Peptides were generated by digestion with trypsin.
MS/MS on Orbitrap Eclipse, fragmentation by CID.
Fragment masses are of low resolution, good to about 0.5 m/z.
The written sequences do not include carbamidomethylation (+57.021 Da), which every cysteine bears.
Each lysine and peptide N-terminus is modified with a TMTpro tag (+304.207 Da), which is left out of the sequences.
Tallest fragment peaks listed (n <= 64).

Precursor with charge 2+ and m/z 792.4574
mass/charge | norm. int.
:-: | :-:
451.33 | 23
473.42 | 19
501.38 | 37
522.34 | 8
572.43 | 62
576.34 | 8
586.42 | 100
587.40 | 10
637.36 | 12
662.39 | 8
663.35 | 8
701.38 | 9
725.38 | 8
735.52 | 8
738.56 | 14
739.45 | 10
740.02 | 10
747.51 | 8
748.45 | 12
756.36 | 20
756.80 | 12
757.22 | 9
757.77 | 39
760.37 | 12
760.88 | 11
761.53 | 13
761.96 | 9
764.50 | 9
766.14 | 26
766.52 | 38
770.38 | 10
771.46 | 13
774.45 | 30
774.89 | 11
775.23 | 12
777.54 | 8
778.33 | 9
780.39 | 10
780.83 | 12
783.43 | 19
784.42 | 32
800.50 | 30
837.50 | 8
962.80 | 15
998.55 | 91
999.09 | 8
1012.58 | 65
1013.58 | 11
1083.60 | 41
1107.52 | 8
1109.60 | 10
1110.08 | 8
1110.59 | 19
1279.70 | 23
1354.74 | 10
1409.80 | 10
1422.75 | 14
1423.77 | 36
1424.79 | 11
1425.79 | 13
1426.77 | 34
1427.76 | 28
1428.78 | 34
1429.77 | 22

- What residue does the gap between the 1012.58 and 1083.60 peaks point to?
  The difference is 71.02, which corresponds to alanine (A), residue mass 71.04.

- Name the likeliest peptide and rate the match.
  PVAPDVDLGAVAR [99%]

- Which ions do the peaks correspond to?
  473.42: a2 or y5, 501.38: b2, 572.43: b3, 586.42: y6, 587.40: y6 13C, 701.38: y7, 766.52: b5-H2O, 784.42: b5, 800.50: y8, 998.55: b7, 1012.58: y10, 1013.58: y10 13C, 1083.60: y11, 1409.80: b12

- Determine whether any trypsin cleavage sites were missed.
  None.

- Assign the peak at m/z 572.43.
  mz=572.43; ion=b3; description=the first 3 residues (PVA), charge 1+

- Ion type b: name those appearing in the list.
  b2, b3, b5, b7 and b12.

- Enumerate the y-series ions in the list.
  y6, y7, y8, y10 and y11.